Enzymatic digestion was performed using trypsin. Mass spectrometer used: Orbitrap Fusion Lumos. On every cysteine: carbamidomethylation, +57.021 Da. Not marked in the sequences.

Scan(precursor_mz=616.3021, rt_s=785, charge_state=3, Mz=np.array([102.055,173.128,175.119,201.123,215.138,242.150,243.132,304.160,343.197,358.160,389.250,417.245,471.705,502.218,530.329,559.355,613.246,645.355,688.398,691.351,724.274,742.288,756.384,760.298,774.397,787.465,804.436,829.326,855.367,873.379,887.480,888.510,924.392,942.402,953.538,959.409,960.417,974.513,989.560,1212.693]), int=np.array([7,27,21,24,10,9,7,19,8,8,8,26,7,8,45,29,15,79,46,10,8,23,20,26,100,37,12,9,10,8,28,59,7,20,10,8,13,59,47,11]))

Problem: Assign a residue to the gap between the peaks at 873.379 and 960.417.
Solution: Gap 87.038: serine (S), residue mass 87.032.

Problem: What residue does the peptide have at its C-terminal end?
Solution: R (arginine).

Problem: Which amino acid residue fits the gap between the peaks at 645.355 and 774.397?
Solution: Subtraction gives 129.042, which matches the residue mass of glutamate (E) (129.043).

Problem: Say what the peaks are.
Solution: 175.119 y1 | 304.160 y2 | 417.245 y3 | 530.329 y4 | 645.355 y5 | 774.397 y6 | 887.480 y7 | 974.513 y8 | 760.298 b6 | 873.379 b7 | 960.417 b8 | 756.384 y6-H2O | 613.246 b5-H2O | 742.288 b6-H2O | 855.367 b7-H2O | 942.402 b8-H2O | 471.705 b8-H2O++ | 102.055 a1 | 173.128 int(IS-CO) | 201.123 int(IS) | 215.138 int(EI-CO) | 243.132 int(EI) | 358.160 int(DEI)

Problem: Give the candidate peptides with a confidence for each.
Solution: EEKEDEISLEDLIER
Reliability: confident

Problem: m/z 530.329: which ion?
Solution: The ion y4 gives the peak at m/z 530.329; it corresponds to the last 4 residues (LIER), charge 1+.

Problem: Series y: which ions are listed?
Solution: y1, y2, y3, y4, y5, y6, y7 and y8.

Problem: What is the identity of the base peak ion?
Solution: At m/z 774.397 the ion is y6, which denotes the last 6 residues (EDLIER), charge 1+.